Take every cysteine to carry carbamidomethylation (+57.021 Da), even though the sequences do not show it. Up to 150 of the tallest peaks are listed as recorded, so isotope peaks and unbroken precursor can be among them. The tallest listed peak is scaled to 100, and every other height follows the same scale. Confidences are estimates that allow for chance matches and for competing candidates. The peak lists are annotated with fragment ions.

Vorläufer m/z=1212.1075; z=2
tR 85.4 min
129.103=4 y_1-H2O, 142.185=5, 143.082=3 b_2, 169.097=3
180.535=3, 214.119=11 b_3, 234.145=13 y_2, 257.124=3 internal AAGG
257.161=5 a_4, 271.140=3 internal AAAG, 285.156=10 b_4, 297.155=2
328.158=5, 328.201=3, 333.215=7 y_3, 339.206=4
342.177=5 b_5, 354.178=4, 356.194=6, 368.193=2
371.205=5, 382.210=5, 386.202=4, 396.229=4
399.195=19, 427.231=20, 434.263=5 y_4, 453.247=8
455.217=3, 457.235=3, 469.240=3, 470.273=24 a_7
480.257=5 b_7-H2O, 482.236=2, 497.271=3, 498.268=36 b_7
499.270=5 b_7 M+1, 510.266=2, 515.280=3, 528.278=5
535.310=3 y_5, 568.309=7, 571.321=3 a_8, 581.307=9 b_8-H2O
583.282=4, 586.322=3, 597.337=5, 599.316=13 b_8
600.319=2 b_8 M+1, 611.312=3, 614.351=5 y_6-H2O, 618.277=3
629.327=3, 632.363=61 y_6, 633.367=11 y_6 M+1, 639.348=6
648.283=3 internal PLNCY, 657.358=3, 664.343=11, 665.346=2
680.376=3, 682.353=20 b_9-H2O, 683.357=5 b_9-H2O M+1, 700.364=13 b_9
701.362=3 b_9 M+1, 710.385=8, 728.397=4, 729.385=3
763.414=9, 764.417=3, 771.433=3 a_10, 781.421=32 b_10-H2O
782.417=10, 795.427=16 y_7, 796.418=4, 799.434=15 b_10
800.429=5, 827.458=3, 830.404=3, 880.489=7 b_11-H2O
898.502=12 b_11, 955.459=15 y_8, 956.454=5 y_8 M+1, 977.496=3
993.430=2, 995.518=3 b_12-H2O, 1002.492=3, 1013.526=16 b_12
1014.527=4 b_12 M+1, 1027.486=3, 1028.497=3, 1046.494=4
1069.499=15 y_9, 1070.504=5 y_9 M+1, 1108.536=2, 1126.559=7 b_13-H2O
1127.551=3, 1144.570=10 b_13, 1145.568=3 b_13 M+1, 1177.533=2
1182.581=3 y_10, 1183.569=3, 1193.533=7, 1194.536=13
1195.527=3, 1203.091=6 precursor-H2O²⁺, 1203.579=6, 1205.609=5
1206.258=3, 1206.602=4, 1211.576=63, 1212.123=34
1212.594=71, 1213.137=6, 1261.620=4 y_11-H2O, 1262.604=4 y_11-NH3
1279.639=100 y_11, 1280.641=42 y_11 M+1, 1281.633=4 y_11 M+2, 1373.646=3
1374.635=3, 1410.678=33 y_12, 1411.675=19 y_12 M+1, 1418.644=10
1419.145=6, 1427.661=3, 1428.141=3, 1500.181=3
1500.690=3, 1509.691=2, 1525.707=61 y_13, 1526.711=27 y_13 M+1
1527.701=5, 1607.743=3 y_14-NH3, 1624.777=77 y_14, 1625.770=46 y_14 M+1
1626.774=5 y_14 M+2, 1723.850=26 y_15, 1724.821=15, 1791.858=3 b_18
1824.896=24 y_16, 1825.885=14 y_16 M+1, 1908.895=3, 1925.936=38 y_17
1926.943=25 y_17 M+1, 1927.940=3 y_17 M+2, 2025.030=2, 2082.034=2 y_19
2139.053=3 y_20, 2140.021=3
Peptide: AAAAGGVTTVVDMPLNCYPTTVSK, 99%
Mods: only the fixed ones | Theoretical neutral mass: 2422.1872 Da | Mass error: +5.5 ppm | Matched intensity: 66% | Cleavages seen: 20 of 23 | Observed mass: 2422.200 Da | Order not shown by the fragments: G6-V7, S23-K24

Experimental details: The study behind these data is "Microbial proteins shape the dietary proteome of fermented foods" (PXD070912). Recorded for this sample: material: tempeh; extract: SDS lysate, S-Trap tryptic peptides. Proteins were digested with trypsin. Setup: Orbitrap Exploris 480, HCD.